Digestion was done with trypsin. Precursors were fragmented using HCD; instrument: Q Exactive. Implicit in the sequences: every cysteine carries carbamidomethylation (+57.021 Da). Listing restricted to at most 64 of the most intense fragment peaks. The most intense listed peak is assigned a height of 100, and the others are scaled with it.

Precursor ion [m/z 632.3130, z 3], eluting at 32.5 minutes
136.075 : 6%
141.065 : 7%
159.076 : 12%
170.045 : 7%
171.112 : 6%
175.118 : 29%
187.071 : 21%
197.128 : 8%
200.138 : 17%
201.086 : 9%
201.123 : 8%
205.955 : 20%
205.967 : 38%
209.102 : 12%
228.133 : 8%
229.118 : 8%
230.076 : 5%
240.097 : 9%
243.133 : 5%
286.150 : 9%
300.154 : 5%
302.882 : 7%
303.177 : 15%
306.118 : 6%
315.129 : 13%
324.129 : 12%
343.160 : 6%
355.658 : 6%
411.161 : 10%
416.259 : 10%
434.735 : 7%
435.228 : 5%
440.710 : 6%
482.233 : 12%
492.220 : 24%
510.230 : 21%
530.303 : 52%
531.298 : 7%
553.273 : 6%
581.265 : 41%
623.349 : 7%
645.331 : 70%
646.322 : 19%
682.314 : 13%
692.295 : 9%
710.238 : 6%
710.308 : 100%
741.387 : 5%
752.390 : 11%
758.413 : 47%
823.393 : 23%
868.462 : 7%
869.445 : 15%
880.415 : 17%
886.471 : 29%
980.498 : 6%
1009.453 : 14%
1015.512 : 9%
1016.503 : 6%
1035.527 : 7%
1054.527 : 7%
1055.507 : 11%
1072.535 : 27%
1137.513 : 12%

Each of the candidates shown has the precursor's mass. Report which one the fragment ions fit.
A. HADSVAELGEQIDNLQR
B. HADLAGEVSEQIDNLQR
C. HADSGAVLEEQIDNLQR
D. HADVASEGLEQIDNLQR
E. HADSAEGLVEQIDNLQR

HADSVAELGEQIDNLQR, choice A. b and y ions that find a matching peak: 21 for A, 14 for B, 15 for C, 17 for D and 15 for E.

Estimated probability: 0.99
Peak labels:
159.076  internal AD-CO
171.112  internal VA
175.118  y1
187.071  internal AD
200.138  internal NL-CO
201.086  internal AE
201.123  internal ID-CO
209.102  b2
228.133  internal NL
229.118  internal ID
230.076  internal DN
243.133  internal EL
286.150  y2-NH3
300.154  internal VAE
303.177  y2
306.118  b3-H2O
315.129  internal GEQ
324.129  b3
343.160  internal IDN
355.658  b7²⁺
411.161  b4
416.259  y3
434.735  y7-H2O²⁺
435.228  y7-NH3²⁺
440.710  b9²⁺
482.233  a5
492.220  b5-H2O
510.230  b5
530.303  y4
553.273  a6
581.265  b6
645.331  y5
682.314  a7
692.295  b7-H2O
710.308  b7
741.387  y6-NH3
758.413  y6
823.393  b8
868.462  y7-H2O
869.445  y7-NH3
880.415  b9
886.471  y7
1009.453  b10
1015.512  y8
1054.527  y9-H2O
1055.507  y9-NH3
1072.535  y9
1137.513  b11